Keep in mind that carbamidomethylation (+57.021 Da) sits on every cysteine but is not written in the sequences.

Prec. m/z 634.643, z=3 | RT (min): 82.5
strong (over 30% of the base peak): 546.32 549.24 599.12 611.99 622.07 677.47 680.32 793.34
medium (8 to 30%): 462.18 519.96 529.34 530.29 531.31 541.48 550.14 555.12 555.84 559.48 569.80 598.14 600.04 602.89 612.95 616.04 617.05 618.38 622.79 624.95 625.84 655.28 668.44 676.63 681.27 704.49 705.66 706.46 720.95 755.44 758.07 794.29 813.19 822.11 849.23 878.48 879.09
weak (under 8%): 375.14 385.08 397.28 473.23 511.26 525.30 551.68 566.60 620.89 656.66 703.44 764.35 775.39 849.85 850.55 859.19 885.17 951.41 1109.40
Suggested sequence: DELHDVLESALMSSDLK (99%)
Monoisotopic mass: 1900.9088 Da | Cleavages seen: 9 of 16 | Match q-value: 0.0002
Peak annotations:
375.14 → y3
462.18 → y4
549.24 → y5
680.32 → y6
793.34 → y7
397.28 → y7++
704.49 → y13++
519.96 → b9++
1109.40 → b10
555.12 → b10++
611.99 → b11++
677.47 → b12++
720.95 → b13++
822.11 → b15++
878.48 → b16++
775.39 → y7-H2O
546.32 → b10-H2O++
602.89 → b11-H2O++
668.44 → b12-H2O++
755.44 → b14-H2O++
550.14 → y5 M+1
794.29 → y7 M+1

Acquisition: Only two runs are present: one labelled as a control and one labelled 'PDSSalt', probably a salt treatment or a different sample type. enzyme=trypsin. Fragmented by CID. Fragment m/z values are accurate only to about 0.5.